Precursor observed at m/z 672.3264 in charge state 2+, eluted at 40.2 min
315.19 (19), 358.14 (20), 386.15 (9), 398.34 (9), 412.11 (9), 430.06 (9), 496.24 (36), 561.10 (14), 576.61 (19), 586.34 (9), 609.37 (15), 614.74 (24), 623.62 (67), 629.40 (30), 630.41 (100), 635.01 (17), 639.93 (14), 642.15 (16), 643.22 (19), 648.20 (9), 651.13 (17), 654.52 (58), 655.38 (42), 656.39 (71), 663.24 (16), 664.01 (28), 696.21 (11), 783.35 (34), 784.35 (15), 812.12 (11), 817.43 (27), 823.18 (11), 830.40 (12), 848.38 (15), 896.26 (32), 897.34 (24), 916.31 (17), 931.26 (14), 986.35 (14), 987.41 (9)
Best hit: SSSSVLSSLT(ph)PAK, 0.98
Elemental formula: C53H95N14O24P
Error: +0.1 ppm
Species: Mus musculus
Precursor neutral mass: 1342.638 Da
Order not fixed by the main ion series: S1-V5, P11-K13
Fragment ions:
- 315.19: y(3)
- 496.24: y(4)
- 609.37: y(5)
- 623.62: precursor-H3PO4++
- 648.20: b(7)
- 663.24: precursor-H2O++
- 696.21: y(6)
- 783.35: y(7)
- 784.35: y(7) M+1
- 830.40: b(9)-H2O
- 848.38: b(9)
- 896.26: y(8)

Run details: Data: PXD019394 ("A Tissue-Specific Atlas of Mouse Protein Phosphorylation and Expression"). In terms of species, the sample is from Mus musculus. Experimental condition: run type: fraction series; material: testis; extract: phosphopeptides, SCX-IMAC enrichment; fraction: 4. The peptides result from digestion with trypsin. MS/MS on LTQ Orbitrap, fragmentation by CID. Fragments were measured at unit resolution, so match them within 0.5 m/z.